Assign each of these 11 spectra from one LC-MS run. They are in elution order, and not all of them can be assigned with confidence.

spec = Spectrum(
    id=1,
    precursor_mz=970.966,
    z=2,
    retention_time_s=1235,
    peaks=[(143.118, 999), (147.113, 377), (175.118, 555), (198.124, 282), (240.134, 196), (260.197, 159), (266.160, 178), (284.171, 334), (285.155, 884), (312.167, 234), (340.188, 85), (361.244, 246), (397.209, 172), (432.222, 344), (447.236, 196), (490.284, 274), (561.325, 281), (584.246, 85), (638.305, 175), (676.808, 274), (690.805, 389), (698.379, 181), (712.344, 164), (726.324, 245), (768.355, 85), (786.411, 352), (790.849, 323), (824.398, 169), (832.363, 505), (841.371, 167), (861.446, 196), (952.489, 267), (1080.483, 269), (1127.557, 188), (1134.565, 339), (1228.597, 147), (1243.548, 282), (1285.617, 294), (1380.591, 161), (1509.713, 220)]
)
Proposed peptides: {"[+57.0215]-LNFSHGTHEYHAETIK": "leaning, 75%"}
Fragment ions: y1 (147.113) | y2 (260.197) | y3 (361.244) | y4 (490.284) | y5 (561.325) | y6 (698.379) | y7 (861.446) | y9 (1127.557) | y10 (1228.597) | y11 (1285.617) | y13 (1509.713) | b2 (285.155) | b3 (432.222) | b9 (1080.483) | b10 (1243.548) | b11 (1380.591) | b11++ (690.805) | b12++ (726.324) | b13++ (790.849) | b14++ (841.371) | b5-H2O (638.305) | b14-H2O++ (832.363) | a1 (143.118)

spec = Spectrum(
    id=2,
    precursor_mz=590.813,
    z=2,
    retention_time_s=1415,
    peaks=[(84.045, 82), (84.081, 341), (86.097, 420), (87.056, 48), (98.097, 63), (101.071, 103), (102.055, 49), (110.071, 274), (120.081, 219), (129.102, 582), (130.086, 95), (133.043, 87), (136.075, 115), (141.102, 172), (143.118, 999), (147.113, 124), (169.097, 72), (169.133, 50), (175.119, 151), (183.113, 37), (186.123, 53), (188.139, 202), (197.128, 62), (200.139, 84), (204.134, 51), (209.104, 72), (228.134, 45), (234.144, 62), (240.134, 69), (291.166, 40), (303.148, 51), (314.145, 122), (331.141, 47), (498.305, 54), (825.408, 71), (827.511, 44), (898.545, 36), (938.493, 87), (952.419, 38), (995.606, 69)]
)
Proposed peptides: {"[+57.0215]-KSDVEAIFSK": "doubtful, 20%", "K[+57.0215]SDVEAIFSK": "doubtful, 15%"}
The site of the modification is ambiguous.
Fragment ions, assuming the first: y1 (147.113) | y2 (234.144) | b1 (186.123) | y1-H2O (129.102) | y1-NH3 (130.086) | immonium E-H2O (84.045) | immonium K-NH3 (84.081) | immonium L/I (86.097) | immonium E (102.055) | immonium F (120.081)

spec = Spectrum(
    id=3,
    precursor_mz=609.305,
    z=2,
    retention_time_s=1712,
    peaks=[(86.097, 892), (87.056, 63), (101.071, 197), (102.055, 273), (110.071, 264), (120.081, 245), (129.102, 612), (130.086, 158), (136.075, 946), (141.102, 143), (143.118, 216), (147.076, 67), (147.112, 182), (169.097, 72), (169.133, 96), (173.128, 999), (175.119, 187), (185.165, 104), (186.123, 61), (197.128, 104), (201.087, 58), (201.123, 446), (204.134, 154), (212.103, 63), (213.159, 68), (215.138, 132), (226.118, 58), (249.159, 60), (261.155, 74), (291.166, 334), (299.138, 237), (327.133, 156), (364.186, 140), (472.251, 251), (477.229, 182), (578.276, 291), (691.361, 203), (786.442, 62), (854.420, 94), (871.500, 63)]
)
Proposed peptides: {"SIYYITGESK[+57.0215]": "doubtful, 30%", "SIYYITGE[+57.0215]SK": "doubtful, 25%"}
The site of the modification is ambiguous.
Fragment ions, assuming the first: y1 (204.134) | y2 (291.166) | y4 (477.229) | y5 (578.276) | y6 (691.361) | y7 (854.420) | b2 (201.123) | b3 (364.186) | y1-H2O (186.123) | a2 (173.128) | internal IT-H2O (197.128) | internal IT (215.138) | internal YY-CO (299.138) | internal YY (327.133) | immonium L/I (86.097) | immonium E (102.055) | immonium Y (136.075)

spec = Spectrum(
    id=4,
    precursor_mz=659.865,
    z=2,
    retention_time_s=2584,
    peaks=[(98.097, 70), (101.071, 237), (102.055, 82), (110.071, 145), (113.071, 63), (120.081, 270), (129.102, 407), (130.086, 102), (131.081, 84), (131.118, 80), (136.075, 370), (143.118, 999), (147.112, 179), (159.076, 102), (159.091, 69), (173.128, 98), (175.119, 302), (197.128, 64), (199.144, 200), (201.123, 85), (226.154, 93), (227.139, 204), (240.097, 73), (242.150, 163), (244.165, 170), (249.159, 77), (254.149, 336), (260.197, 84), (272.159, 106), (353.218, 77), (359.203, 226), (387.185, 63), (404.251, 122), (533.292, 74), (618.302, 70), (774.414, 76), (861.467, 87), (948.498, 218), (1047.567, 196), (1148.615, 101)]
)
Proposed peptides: {"[+57.0215]-LTVSSLQESGLK": "fairly confident, 85%"}
Monoisotopic mass: 1317.7140 Da
Intensity explained: 60%
Bond coverage: 8 of 11
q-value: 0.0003
Fragment ions: y1 (147.112) | y2 (260.197) | y4 (404.251) | y5 (533.292) | y8 (861.467) | y9 (948.498) | y10 (1047.567) | y11 (1148.615) | b2 (272.159) | y1-H2O (129.102) | y1-NH3 (130.086) | b2-H2O (254.149) | b3-H2O (353.218) | a1 (143.118) | a2 (244.165) | internal TV-CO (173.128) | internal TV (201.123) | internal LQ (242.150) | internal ESGL (387.185) | immonium Q (101.071) | immonium E (102.055)

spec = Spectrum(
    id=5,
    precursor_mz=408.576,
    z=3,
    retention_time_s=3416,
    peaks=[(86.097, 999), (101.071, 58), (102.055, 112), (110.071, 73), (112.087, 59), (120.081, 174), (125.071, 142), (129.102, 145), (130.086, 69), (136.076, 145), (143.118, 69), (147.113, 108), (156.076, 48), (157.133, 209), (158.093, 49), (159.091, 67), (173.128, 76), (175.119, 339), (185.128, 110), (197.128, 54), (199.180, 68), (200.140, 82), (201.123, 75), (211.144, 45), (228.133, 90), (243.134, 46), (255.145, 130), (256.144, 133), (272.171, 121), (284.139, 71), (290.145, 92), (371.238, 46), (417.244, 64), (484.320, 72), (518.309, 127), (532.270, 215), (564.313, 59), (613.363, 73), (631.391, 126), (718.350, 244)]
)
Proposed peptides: {"[+57.0215]-AVAQALEVIPR": "leaning, 70%"}
Fragment ions: y1 (175.119) | y2 (272.171) | y4 (484.320) | y5 (613.363) | b2 (228.133) | y1-NH3 (158.093) | y2-NH3 (255.145) | a1 (101.071) | a2 (200.140) | immonium L/I (86.097) | immonium E (102.055) | immonium R-NH3 (112.087)

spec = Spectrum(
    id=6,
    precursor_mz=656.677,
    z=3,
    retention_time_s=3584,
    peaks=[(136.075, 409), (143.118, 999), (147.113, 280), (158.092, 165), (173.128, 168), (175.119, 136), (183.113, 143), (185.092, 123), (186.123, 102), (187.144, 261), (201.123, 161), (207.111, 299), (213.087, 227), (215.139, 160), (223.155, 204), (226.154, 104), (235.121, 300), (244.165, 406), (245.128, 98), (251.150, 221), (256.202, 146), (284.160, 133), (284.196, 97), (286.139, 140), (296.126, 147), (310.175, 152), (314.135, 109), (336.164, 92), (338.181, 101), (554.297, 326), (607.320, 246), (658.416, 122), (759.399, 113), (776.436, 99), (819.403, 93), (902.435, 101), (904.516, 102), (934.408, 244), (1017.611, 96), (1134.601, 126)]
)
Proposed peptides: {"[+57.0215]-LDNVPHTPSSYIETLPK": "doubtful, 35%"}
Fragment ions: y1 (147.113) | y2 (244.165) | y10 (1134.601) | b2 (286.139) | y2-H2O (226.154) | b16-H2O++ (902.435) | a1 (143.118) | internal PHT (336.164) | immonium Y (136.075)

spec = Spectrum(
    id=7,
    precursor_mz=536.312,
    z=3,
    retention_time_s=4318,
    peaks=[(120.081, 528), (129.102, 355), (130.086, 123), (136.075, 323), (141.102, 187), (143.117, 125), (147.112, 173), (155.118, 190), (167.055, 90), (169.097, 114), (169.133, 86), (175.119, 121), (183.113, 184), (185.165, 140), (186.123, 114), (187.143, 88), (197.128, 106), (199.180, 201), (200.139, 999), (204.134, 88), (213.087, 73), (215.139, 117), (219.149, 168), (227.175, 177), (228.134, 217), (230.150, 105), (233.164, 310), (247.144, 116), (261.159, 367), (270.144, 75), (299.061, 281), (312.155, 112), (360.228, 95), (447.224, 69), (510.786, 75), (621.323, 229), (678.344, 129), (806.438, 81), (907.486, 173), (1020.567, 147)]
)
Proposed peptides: {"NILFVITK[+57.0215]PDVYK": "tentative, 60%", "NILFVITKPD[+57.0215]VYK": "doubtful, 15%"}
The site of the modification is ambiguous.
Fragment ions, assuming the first: y1 (147.112) | y5 (621.323) | y6 (806.438) | y7 (907.486) | y8 (1020.567) | y8++ (510.786) | b2 (228.134) | y1-H2O (129.102) | y1-NH3 (130.086) | a2 (200.139) | internal IT-CO (187.143) | internal IT-H2O (197.128) | internal IL-CO (199.180) | internal PD (213.087) | internal IT (215.139) | internal FV-CO (219.149) | internal IL (227.175) | internal LF-CO (233.164) | internal FV (247.144) | internal LF (261.159) | internal PDV (312.155) | internal LFV (360.228) | immonium F (120.081) | immonium Y (136.075)

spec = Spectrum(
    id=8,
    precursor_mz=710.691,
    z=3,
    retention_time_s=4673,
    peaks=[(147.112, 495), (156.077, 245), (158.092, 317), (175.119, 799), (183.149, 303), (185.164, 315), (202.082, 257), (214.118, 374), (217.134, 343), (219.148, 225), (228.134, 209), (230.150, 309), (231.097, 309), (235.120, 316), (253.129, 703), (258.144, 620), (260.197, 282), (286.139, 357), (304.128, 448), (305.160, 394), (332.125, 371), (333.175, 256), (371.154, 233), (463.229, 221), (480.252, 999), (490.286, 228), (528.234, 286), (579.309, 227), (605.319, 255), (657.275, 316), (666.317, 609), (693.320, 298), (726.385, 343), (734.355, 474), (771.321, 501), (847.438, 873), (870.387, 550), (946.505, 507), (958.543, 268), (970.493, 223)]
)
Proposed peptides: {"[+57.0215]-VENQENVSNLVIEDTELK": "leaning, 70%"}
Fragment ions: y1 (147.112) | y2 (260.197) | y4 (490.286) | y5 (605.319) | y6 (734.355) | y7 (847.438) | y8 (946.505) | b2 (286.139) | b4 (528.234) | b5 (657.275) | b6 (771.321) | b7 (870.387) | a2 (258.144)

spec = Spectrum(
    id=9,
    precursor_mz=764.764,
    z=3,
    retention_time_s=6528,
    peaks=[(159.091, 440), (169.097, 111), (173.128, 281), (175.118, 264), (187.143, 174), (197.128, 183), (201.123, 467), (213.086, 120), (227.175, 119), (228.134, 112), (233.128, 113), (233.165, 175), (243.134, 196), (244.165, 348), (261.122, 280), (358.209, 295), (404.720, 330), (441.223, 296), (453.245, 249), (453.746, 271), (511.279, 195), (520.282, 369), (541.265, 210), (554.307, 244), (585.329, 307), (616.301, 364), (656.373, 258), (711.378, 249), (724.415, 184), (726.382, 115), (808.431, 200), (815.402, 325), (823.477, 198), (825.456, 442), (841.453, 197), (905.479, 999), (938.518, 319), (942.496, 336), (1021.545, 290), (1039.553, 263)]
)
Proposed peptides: {"[+57.0215]-VFHLLGVDTLVVTNAAGGLNPK": "tentative, 50%", "VFH[+57.0215]LLGVDTLVVTNAAGGLNPK": "doubtful, 20%"}
The site of the modification is ambiguous.
Fragment ions, assuming the first: y2 (244.165) | y3 (358.209) | y6 (585.329) | y7 (656.373) | y9 (841.453) | y10 (942.496) | b3 (441.223) | b4 (554.307) | b6 (724.415) | b7 (823.477) | b8 (938.518) | b9 (1039.553) | b9++ (520.282) | y5-NH3 (511.279) | y15-H2O++ (726.382) | b9-H2O (1021.545) | internal GGL (228.134)

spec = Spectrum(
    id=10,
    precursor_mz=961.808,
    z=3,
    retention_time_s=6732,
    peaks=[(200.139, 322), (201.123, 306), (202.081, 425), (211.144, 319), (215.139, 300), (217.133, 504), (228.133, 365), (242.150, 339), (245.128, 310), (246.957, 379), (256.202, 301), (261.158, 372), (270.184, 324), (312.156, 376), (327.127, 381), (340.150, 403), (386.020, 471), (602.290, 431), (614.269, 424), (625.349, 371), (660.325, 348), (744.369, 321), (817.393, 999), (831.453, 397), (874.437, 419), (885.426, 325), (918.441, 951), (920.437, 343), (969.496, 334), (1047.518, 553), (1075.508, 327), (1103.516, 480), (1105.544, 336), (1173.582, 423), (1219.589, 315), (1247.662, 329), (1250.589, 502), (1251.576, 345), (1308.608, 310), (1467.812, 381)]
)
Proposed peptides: {"[+57.0215]-SGPFGQLFRPDNFIFGQTGAGNNWAK": "tentative, 40%"}
Fragment ions: y8 (817.393) | y9 (918.441) | y11 (1103.516) | y12 (1250.589) | y22++ (1219.589) | b2 (202.081) | b7 (744.369) | b9 (1047.518) | y2-H2O (200.139) | y2-NH3 (201.123) | internal PDN (327.127)

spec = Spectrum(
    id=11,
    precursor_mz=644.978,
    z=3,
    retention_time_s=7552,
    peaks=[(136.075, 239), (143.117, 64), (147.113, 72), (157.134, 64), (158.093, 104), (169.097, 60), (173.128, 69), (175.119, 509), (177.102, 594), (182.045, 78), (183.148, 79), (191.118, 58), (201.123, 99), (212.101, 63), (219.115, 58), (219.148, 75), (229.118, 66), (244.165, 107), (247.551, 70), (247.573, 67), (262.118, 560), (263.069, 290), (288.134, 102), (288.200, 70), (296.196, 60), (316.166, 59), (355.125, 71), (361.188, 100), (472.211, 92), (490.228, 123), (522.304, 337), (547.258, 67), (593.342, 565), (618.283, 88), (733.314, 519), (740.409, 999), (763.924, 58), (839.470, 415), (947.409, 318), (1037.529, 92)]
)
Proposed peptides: {"[+57.0215]-FGVEQDVDM[+15.9949]VFASFIR": "leaning, 70%"}
Fragment ions: y1 (175.119) | y2 (288.200) | y4 (522.304) | y5 (593.342) | y6 (740.409) | y7 (839.470) | b2 (262.118) | b3 (361.188) | b4 (490.228) | b5 (618.283) | b6 (733.314) | b8 (947.409) | y1-NH3 (158.093) | b4-H2O (472.211) | a1 (177.102) | internal VE-CO (201.123) | internal VE (229.118) | internal DM[+15.9949] (263.069)

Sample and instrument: The sample was sourced from Homo sapiens. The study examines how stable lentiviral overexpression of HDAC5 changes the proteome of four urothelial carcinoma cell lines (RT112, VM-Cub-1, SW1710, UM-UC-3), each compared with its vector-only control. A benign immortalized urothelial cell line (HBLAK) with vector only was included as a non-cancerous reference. Sample details: strain: UM-UC-3; material: cultured cells; genotype: empty vector control; health: urothelial carcinoma; medium: DMEM GlutaMAX with 10% fetal calf serum. Proteolytic enzyme: trypsin. These are HCD spectra acquired on Q Exactive.